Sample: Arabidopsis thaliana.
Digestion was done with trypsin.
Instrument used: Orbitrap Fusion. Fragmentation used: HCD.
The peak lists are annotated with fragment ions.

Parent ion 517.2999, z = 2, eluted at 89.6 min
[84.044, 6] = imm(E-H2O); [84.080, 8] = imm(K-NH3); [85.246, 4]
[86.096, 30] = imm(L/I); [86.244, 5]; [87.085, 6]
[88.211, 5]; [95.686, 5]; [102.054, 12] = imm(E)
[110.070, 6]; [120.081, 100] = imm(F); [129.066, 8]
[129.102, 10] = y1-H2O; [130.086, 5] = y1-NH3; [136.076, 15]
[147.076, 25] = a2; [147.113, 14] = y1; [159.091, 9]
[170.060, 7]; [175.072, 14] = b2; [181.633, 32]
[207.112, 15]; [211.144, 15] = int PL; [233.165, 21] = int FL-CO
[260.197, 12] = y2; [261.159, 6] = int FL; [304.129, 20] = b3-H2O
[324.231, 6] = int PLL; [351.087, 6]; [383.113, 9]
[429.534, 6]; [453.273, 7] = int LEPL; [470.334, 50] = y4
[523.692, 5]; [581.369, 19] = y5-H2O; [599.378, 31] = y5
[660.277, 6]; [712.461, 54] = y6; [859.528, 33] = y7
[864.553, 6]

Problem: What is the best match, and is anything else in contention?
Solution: SSFLEPLLK
Match probability: 0.99

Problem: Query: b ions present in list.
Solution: b2.

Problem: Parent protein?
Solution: DNA primase (POLA3, F4JZZ1), residues 420 to 428; it is shared, with other genes numbering 3.